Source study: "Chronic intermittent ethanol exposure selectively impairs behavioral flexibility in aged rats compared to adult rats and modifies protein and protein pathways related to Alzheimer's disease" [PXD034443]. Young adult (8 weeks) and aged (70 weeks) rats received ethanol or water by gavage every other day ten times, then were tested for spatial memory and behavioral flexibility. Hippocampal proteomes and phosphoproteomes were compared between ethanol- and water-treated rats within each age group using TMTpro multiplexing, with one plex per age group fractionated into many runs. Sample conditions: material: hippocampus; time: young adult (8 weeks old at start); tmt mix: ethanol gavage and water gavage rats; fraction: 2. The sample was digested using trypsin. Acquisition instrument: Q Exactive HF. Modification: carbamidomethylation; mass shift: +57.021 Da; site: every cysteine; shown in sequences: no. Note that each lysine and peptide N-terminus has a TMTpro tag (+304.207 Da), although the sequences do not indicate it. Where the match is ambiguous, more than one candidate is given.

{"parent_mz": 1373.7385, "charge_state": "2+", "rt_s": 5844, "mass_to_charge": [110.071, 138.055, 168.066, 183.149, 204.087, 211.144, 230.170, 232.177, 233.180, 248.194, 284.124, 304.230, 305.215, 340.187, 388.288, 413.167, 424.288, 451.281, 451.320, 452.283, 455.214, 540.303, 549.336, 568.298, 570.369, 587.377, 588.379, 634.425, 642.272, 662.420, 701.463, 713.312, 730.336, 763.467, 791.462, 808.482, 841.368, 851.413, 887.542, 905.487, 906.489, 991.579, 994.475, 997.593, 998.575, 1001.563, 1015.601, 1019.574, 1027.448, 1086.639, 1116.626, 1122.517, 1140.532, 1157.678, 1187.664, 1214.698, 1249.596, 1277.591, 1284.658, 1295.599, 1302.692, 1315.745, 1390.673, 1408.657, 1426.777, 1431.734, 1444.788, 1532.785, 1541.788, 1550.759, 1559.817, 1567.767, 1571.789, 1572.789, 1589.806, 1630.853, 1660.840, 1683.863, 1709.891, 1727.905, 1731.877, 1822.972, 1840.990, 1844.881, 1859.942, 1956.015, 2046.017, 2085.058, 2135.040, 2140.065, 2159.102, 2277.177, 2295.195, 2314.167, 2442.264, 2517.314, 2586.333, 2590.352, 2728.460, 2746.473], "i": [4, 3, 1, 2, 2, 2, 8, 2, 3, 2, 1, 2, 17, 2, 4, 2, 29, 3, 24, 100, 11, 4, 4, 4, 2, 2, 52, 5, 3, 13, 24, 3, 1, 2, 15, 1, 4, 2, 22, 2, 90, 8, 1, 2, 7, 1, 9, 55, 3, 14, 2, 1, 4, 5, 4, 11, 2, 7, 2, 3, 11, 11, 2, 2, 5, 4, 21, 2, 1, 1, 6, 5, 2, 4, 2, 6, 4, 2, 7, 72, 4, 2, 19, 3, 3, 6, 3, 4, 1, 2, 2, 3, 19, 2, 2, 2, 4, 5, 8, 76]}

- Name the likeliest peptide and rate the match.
  FPLEDIPADETGAAQWLHK
Match confidence: very strong, 99%

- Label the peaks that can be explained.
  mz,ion
452.283,b_1
906.489,b_5
2746.473,precursor
1727.905,y_13
1019.574,b_6
588.379,y_2
424.288,a_1
451.320,y_1
701.463,y_3
887.542,y_4
1444.788,y_10
2295.195,y_18
1840.990,y_14
305.215,tag ion
791.462,b_4
1086.639,y_6
662.420,b_3
455.214,int PLED
1214.698,y_8
1315.745,y_9
1302.692,b_9
1015.601,y_5
991.579,a_6
998.575,y_5-NH3
1709.891,y_13-H2O
1559.817,y_11
1956.015,y_15
1630.853,y_12
1426.777,y_10-H2O
1157.678,y_7
634.425,a_3
568.298,int PLEDI
1660.840,b_13
1187.664,b_8
1431.734,b_10
1731.877,b_14
2085.058,y_16
549.336,b_2
110.071,H immonium
2046.017,b_16
1859.942,b_15
2277.177,y_18-H2O
1822.972,y_14-H2O
413.167,int PADE
1532.785,b_11
1116.626,b_7
340.187,int PLE
763.467,a_4
2159.102,b_17
1571.789,b_12-H2O
1589.806,b_12
211.144,int PL
570.369,y_2-H2O
183.149,int PL-CO
284.124,int PAD
1001.563,b_6-H2O

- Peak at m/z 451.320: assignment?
  Peak m/z 451.320 -> y_1: the last residue (K), charge 1+.

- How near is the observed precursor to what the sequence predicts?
  From the calculated m/z, 1373.7384, an error of 0.0 ppm follows.

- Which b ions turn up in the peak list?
  b1, b2, b3, b4, b5, b6, b7, b8, b9, b10, b11, b12, b13, b14, b15, b16 and b17.